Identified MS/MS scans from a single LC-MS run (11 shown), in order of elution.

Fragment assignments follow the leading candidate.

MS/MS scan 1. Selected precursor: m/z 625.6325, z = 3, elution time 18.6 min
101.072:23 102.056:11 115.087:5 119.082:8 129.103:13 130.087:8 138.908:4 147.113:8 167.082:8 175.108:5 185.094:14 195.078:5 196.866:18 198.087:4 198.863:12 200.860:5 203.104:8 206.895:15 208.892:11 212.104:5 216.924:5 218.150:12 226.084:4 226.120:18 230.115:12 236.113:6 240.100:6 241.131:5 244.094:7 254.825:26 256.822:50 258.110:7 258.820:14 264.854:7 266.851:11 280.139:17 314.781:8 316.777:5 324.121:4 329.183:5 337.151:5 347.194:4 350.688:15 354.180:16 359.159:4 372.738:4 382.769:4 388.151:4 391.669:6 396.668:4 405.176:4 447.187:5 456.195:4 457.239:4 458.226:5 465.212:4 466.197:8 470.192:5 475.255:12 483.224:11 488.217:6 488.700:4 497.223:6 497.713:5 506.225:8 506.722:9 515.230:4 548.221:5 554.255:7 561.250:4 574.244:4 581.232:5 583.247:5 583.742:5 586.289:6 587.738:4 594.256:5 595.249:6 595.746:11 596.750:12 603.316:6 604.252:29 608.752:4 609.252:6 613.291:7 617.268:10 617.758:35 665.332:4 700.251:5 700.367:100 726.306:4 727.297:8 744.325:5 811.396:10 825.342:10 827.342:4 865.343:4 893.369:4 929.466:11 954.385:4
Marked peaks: 101.07 a1 | 102.06 Imm-E | 129.10 y1-18 | 130.09 y1-17 | 147.11 y1 | 218.15 y2 | 226.08 b2-18 | 244.09 b2 | 329.18 y3-18 | 347.19 y3 | 350.69 y6(2+) | 354.18 b3-18 | 359.16 internal DKD | 457.24 y4-18 | 458.23 y4-17 | 470.19 b4-17 | 475.26 y4 | 483.22 internal PQQE | 515.23 b9-18(2+) | 586.29 y5-17 | 603.32 y5 | 700.37 y6 | 726.31 b6-18 | 727.30 b6-17 | 744.33 b6 | 811.40 y7-17 | 827.34 b7-18 | 929.47 y8
Call: QDKDQETTTQPQQEAK, firm
Modified residues: none
Monoisotopic mass: 1873.8654 Da
Precursor error: +5.5 ppm
Cleavages seen: 9 of 15
Organism: Candida albicans

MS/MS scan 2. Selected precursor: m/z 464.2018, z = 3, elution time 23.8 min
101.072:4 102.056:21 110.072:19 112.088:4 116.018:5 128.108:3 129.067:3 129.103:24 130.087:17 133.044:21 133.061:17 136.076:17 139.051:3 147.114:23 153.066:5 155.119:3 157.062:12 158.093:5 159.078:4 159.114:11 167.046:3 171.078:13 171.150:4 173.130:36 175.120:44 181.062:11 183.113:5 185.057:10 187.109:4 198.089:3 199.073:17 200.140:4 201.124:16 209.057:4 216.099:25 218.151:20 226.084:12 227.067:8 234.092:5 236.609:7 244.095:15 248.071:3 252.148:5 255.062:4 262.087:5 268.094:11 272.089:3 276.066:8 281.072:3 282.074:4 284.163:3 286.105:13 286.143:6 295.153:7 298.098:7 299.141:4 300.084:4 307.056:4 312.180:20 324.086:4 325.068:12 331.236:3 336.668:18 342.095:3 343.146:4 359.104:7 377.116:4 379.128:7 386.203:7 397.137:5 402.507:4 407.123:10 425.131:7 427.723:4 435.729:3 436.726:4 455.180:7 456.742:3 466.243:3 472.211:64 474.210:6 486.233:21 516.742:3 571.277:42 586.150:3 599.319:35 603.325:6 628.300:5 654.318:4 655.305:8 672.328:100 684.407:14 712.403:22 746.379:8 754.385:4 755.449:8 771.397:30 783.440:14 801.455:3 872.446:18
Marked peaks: 102.06 Imm-E | 110.07 Imm-H | 112.09 Imm-R-17 | 133.04 Imm-C(cam) | 158.09 y1-17 | 173.13 internal TV-28 | 175.12 y1 | 183.11 internal TV-18 | 201.12 internal TV | 216.10 a2 | 226.08 b2-18 | 227.07 b2-17 | 234.09 internal C[Carbamidomethyl]T-28 | 236.61 y3(2+) | 244.10 b2 | 248.07 internal DC[Carbamidomethyl]-28 | 262.09 internal C[Carbamidomethyl]T | 276.07 internal DC[Carbamidomethyl] | 286.14 y4(2+) | 295.15 y2-17 | 298.10 internal C[Carbamidomethyl]H | 312.18 y2 | 336.67 y5(2+) | 342.10 b3-17 | 359.10 internal DC[Carbamidomethyl]T-18 | 377.12 internal DC[Carbamidomethyl]T | 386.20 y6(2+) | 427.72 y7-18(2+) | 436.73 y7(2+) | 455.18 y3-17 | 472.21 y3 | 516.74 y8(2+) | 571.28 y4 | 654.32 y5-18 | 655.31 y5-17 | 672.33 y5 | 771.40 y6 | 872.45 y7
Call: NEDC[Carbamidomethyl]TVTVC[Carbamidomethyl]HR, firm
Modified residues: carbamidomethylation on C4 and carbamidomethylation on C9
Monoisotopic mass: 1389.5765 Da
Precursor error: +5.1 ppm
Cleavages seen: 9 of 10
Organism: Candida albicans

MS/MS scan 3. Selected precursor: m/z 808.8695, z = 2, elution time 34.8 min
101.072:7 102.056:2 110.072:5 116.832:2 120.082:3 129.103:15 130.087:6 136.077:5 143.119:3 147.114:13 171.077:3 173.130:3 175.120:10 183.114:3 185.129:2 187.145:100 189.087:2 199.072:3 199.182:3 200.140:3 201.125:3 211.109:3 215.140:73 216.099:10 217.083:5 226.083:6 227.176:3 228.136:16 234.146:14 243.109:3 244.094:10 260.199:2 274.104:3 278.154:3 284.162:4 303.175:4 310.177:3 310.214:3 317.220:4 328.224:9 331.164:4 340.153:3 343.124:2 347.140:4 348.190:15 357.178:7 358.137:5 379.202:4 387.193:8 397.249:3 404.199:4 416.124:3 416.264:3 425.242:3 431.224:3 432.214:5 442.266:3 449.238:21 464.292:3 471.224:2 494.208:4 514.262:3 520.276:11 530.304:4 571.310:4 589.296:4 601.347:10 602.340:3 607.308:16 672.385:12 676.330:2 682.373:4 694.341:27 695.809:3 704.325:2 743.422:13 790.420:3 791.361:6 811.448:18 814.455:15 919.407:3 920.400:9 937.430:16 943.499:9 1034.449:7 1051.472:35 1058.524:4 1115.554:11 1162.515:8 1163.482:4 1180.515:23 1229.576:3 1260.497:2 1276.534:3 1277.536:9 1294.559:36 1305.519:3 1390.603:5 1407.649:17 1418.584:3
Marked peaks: 101.07 Imm-Q | 102.06 Imm-E | 175.12 y1 | 189.09 a2 | 199.07 b2-18 | 217.08 b2 | 274.10 b3 | 303.18 y2 | 416.26 y3 | 530.30 y4 | 601.35 y5 | 672.39 y6 | 743.42 y7 | 814.46 y8 | 943.50 y9 | 1058.52 y10 | 1115.55 y11 | 1229.58 y12
Call: TDGNNGDEAAAANLQR, good
Modified residues: none
Monoisotopic mass: 1615.7186 Da
Precursor error: +3.6 ppm
Cleavages seen: 14 of 15
Organism: Candida albicans

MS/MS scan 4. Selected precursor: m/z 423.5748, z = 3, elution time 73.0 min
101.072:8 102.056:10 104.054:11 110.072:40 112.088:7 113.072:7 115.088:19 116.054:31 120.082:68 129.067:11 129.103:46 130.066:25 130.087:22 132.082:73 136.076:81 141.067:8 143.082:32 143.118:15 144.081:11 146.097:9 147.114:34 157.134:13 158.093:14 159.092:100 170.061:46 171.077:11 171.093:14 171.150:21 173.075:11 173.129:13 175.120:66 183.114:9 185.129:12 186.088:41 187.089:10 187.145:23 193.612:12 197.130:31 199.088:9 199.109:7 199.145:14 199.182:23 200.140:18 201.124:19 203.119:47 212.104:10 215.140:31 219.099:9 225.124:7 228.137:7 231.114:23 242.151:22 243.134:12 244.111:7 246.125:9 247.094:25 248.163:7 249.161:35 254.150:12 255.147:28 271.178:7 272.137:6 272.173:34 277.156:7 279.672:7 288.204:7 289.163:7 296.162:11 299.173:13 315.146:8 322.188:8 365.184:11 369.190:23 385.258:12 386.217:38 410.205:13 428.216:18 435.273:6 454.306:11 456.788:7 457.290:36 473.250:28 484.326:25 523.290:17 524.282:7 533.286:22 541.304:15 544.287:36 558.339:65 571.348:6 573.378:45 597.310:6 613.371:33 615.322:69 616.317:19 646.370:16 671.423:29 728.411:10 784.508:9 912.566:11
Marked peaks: 102.06 a1 | 112.09 Imm-R-17 | 158.09 y1-17 | 175.12 y1 | 193.61 y3(2+) | 215.14 a2 | 225.12 b2-18 | 243.13 b2 | 272.14 y2-17 | 289.16 y2 | 296.16 b3-18 | 299.17 internal IAN | 369.19 y3-17 | 386.22 y3 | 410.21 b4-18 | 428.22 b4 | 473.25 y4 | 523.29 b5-18 | 541.30 b5 | 544.29 y5 | 597.31 y6-18 | 615.32 y6 | 728.41 y7
Call: EIANILAASPNR, good
Modified residues: none
Monoisotopic mass: 1267.6884 Da
Precursor error: +11.1 ppm
Cleavages seen: 9 of 11
Organism: Candida albicans

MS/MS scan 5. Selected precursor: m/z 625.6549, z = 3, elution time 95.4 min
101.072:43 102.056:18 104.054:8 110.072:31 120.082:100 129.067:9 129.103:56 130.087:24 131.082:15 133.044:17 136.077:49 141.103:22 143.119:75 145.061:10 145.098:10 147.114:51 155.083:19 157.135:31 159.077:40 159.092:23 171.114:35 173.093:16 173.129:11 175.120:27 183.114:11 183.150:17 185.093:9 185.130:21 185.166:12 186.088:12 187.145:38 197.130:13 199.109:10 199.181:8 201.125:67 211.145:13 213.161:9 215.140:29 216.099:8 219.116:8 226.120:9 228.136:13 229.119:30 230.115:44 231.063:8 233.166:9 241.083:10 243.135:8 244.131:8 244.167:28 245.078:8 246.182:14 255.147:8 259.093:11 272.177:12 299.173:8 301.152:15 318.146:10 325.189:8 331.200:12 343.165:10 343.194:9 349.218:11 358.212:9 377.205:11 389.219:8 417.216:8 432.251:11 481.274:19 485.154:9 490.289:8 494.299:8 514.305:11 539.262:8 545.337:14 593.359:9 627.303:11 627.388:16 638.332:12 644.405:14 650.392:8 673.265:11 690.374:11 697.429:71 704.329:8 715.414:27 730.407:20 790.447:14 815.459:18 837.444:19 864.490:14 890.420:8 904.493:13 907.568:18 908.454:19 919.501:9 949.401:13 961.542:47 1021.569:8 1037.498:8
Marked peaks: 101.07 Imm-Q | 102.06 Imm-E | 129.10 y1-18 | 130.09 y1-17 | 136.08 Imm-Y | 143.12 a2 | 147.11 y1 | 171.11 b2 | 244.17 y2 | 318.15 internal PGY | 331.20 y3 | 417.22 internal PGYV | 432.25 y4 | 481.27 y9(2+) | 545.34 y5 | 644.41 y6 | 790.45 y7-17 | 864.49 y8 | 961.54 y9
Call: GIEEEDLQPGYVLTSPK, firm
Modified residues: none
Monoisotopic mass: 1873.9309 Da
Precursor error: +6.4 ppm
Cleavages seen: 9 of 16
Looks chimeric with: TSNHVVPFAGFPTTQLR (3+), giving 175.12 y1 | 539.26 b5 | 638.33 b6 | 715.41 y6 | 919.50 y8

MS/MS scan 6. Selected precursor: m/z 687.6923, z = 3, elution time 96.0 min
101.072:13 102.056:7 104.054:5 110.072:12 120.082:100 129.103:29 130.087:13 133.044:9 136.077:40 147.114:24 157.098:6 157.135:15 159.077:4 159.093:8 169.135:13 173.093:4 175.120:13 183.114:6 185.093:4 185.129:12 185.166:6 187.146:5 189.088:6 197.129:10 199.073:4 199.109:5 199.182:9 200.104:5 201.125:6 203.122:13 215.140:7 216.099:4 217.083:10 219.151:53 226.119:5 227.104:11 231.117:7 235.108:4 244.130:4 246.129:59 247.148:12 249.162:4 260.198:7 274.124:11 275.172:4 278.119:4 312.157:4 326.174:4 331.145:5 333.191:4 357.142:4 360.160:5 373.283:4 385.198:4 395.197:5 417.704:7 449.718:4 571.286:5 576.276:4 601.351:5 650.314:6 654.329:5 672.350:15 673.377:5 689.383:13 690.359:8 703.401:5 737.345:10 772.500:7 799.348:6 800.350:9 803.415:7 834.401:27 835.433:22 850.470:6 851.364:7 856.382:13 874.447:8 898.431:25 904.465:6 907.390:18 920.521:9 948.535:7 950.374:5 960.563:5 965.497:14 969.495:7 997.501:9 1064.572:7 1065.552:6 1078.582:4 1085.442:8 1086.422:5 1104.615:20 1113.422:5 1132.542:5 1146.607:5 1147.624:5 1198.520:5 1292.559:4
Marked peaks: 102.06 Imm-E | 120.08 Imm-F | 129.10 y1-18 | 130.09 y1-17 | 147.11 y1 | 326.17 internal PEV | 385.20 b7(2+) | 449.72 b8(2+) | 571.29 b5 | 654.33 b6-18 | 703.40 y6 | 850.47 y7 | 898.43 b8 | 965.50 y8 | 997.50 b9 | 1064.57 y9 | 1146.61 y10-17
Call: GRLDETPEVVDFADKLEK, good
Modified residues: none
Monoisotopic mass: 2060.0426 Da
Precursor error: +6.0 ppm
Cleavages seen: 8 of 17
Organism: Candida albicans

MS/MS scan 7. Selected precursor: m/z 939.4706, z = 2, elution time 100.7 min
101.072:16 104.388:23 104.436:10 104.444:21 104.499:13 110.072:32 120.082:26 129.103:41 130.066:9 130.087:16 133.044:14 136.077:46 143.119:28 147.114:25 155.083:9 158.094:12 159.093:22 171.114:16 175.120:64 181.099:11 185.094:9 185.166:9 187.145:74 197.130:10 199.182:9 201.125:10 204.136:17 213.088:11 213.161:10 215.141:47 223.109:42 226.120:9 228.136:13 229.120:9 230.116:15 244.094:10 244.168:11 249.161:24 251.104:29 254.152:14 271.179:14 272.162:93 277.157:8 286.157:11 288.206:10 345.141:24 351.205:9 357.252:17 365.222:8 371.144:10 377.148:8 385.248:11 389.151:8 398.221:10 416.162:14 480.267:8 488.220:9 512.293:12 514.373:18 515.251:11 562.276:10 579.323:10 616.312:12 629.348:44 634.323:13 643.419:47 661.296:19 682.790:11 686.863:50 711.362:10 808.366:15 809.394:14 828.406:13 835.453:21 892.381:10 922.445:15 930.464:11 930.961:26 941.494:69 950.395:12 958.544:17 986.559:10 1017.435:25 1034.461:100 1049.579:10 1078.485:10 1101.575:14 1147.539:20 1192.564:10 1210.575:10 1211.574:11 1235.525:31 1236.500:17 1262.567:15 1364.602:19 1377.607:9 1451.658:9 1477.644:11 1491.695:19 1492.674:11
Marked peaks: 136.08 Imm-Y | 158.09 y1-17 | 175.12 y1 | 249.16 a2 | 271.18 y2-17 | 277.16 b2 | 288.21 y2 | 488.22 b4-18 | 514.37 y4 | 629.35 y10(2+) | 643.42 y5 | 682.79 b11(2+) | 686.86 y11(2+) | 892.38 b7 | 930.46 precursor-18(2+) | 930.96 precursor-17(2+) | 986.56 y8 | 1235.53 b10 | 1477.64 b12
Call: YLNDDRDEVDELILR, firm
Modified residues: none
Monoisotopic mass: 1876.9167 Da
Precursor error: +5.3 ppm
Cleavages seen: 9 of 14
Organism: Candida albicans

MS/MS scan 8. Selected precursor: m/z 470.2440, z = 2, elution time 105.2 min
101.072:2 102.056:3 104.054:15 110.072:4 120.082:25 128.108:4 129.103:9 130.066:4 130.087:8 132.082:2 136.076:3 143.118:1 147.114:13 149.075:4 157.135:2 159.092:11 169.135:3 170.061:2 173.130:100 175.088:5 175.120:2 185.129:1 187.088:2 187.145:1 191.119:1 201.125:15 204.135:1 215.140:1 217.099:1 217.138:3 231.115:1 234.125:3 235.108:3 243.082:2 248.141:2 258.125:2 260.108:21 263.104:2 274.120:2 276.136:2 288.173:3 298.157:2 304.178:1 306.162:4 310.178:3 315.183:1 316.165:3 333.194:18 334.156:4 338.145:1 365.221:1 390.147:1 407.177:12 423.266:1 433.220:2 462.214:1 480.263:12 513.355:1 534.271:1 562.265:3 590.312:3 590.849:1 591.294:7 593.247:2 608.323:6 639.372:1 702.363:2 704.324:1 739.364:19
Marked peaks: 101.07 Imm-Q | 104.05 Imm-M | 120.08 Imm-F | 129.10 y1-18 | 130.09 y1-17 | 147.11 y1 | 159.09 Imm-W | 173.13 a2 | 201.13 b2 | 248.14 internal QF-28 | 260.11 internal MQ | 276.14 internal QF | 306.16 internal FW-28 | 315.18 y2-18 | 316.17 y2-17 | 333.19 y2 | 334.16 internal FW | 407.18 internal MQF | 462.21 internal QFW | 480.26 y3 | 590.31 y4-18 | 591.29 y4-17 | 608.32 y4 | 739.36 y5
Call: SLMQFWK, firm
Modified residues: none
Monoisotopic mass: 938.4684 Da
Precursor error: +5.4 ppm
Cleavages seen: 5 of 6
Organism: Candida albicans

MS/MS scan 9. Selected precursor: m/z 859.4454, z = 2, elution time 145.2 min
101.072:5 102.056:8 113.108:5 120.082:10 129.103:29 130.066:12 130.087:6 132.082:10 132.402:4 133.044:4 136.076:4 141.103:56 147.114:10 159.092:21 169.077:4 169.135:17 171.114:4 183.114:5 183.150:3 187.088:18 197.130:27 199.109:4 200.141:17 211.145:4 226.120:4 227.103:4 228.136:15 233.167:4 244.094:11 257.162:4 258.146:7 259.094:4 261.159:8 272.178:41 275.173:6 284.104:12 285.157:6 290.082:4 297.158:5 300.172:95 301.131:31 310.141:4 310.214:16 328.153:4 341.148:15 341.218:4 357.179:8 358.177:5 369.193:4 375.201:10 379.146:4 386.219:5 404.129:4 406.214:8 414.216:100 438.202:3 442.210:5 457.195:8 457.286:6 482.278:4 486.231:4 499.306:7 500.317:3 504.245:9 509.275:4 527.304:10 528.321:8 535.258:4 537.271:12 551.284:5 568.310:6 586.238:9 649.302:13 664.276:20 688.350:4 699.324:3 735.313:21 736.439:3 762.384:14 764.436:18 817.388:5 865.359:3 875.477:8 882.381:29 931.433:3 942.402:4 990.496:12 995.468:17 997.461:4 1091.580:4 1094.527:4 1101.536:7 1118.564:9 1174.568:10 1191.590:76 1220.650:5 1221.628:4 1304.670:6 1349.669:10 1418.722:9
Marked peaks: 102.06 Imm-E | 120.08 Imm-F | 129.10 y1-18 | 130.09 y1-17 | 133.04 Imm-C(cam) | 147.11 y1 | 159.09 Imm-W | 169.14 internal PV-28 | 183.15 internal LP-28 | 197.13 internal PV | 200.14 internal NL-28 | 211.15 internal LP | 228.14 internal NL | 244.09 internal EN | 261.16 y2 | 272.18 a2 | 290.08 internal C[Carbamidomethyl]E | 300.17 b2 | 301.13 internal WN | 310.21 internal LPV | 358.18 y3-17 | 375.20 y3 | 379.15 internal FAC[Carbamidomethyl] | 386.22 a3 | 404.13 internal C[Carbamidomethyl]EN | 414.22 b3 | 457.29 internal PVIF | 486.23 y4-18 | 499.31 a4 | 504.25 y4 | 527.30 b4 | 528.32 internal PVIFA | 664.28 y5 | 688.35 internal PVIFAC[Carbamidomethyl] | 735.31 y6 | 865.36 y7-17 | 882.38 y7 | 995.47 y8 | 1094.53 y9 | 1174.57 y10-17 | 1191.59 y10 | 1304.67 y11 | 1418.72 y12
Call: LWNLPVIFAC[Carbamidomethyl]ENNK, firm
Modified residues: carbamidomethylation on C10
Monoisotopic mass: 1716.8658 Da
Precursor error: +6.1 ppm
Cleavages seen: 12 of 13
Organism: Candida albicans

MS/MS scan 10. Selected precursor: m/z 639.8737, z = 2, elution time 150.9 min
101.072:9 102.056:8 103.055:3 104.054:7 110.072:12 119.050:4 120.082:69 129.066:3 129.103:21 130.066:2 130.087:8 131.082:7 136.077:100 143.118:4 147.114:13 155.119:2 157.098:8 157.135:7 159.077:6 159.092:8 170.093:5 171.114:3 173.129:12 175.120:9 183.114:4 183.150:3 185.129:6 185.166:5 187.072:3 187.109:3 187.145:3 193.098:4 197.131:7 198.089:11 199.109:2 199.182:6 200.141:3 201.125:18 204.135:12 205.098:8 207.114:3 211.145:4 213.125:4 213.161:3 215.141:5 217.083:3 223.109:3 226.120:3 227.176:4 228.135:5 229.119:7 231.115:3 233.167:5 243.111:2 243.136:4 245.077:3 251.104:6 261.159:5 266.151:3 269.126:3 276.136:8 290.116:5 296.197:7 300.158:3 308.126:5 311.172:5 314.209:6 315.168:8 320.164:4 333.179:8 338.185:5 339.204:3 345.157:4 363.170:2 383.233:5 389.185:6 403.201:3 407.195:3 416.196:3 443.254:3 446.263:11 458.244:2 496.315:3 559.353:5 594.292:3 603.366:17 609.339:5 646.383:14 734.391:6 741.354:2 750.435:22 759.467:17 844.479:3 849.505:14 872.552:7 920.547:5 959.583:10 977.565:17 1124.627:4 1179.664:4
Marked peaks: 102.06 Imm-E | 129.10 a2 | 130.09 y1-17 | 136.08 Imm-Y | 147.11 y1 | 157.10 b2 | 187.11 y2-17 | 204.14 y2 | 290.12 internal GYS-18 | 296.20 internal SIL-18 | 300.16 internal LEG | 308.13 internal GYS | 314.21 internal SIL | 315.17 y3-18 | 320.16 b3 | 333.18 y3 | 389.19 b4-18 | 407.20 b4 | 443.25 internal SILE | 446.26 y4 | 559.35 y5 | 646.38 y6 | 759.47 y7 | 872.55 y8 | 959.58 y9 | 1179.66 y11
Call: VGYSILSILEGK, firm
Modified residues: none
Monoisotopic mass: 1277.7231 Da
Precursor error: +7.6 ppm
Cleavages seen: 11 of 11
Organism: Candida albicans

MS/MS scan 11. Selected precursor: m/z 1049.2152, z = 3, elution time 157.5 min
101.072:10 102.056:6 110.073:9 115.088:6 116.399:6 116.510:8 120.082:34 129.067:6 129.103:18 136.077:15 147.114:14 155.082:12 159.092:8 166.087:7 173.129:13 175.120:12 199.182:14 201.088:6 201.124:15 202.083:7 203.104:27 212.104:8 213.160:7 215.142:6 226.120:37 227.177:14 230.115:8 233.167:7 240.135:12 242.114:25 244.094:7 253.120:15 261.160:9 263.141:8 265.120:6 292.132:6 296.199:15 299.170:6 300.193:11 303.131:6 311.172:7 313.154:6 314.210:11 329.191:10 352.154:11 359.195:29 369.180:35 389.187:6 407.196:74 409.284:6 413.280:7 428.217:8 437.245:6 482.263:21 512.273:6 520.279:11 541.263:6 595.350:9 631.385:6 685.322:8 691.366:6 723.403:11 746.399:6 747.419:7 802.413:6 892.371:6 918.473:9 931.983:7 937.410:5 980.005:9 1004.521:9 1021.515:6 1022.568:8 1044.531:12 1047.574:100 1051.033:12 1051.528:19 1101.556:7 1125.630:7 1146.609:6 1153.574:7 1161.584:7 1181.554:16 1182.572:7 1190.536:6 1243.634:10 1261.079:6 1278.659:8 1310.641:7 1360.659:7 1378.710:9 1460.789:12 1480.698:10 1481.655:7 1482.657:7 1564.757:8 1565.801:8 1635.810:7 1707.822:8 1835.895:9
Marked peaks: 101.07 Imm-Q | 102.06 Imm-E | 129.10 y1-18 | 136.08 Imm-Y | 147.11 y1 | 199.18 a2 | 227.18 b2 | 296.20 b3-18 | 314.21 b3 | 409.28 b4-18 | 631.39 y5 | 746.40 y6 | 1004.52 y8-18 | 1022.57 y8 | 1261.08 y24(2+) | 1310.64 y25(2+) | 1378.71 y11 | 1564.76 y13 | 1635.81 y14 | 1835.90 y16
Call: LLSIVVC[Carbamidomethyl]GGGPTGVEAAGEIQDYIDQDLKK, good
Modified residues: carbamidomethylation on C7
Monoisotopic mass: 3144.6013 Da
Precursor error: +7.1 ppm
Cleavages seen: 12 of 29
Organism: Candida albicans

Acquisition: This one is from Candida albicans. Sample conditions: material: isolated mitochondria; extract: FASP trypsin digest. Digest: trypsin. The fragmentation method was HCD, and the measurements were made on LTQ Orbitrap Elite.